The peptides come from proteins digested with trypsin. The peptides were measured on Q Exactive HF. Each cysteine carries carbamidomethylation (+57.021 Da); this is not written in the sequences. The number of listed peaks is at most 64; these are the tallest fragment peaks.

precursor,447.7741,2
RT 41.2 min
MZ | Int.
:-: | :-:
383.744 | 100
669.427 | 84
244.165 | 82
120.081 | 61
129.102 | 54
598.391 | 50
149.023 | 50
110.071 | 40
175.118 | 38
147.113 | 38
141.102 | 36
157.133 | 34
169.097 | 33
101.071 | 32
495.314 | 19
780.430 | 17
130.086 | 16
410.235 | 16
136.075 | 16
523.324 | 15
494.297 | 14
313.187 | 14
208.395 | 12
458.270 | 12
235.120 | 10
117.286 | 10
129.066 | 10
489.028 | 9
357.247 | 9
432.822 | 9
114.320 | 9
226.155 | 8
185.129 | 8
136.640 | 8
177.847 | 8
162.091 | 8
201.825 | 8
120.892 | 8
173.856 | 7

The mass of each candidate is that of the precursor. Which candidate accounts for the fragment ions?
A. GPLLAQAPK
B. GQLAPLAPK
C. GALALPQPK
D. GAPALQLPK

Option: D; peptide: GAPALQLPK.

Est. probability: 99%
Fragment annotation: 101.071 a2; 129.066 b2; 129.102 y1-H2O; 130.086 y1-NH3; 141.102 int. AP-CO; 147.113 y1; 157.133 int. AL-CO; 169.097 int. AP; 185.129 int. AL; 226.155 y2-H2O; 244.165 y2; 313.187 int. ALQ; 357.247 y3; 383.744 y7²⁺; 410.235 b5; 523.324 int. PALQL; 598.391 y5; 669.427 y6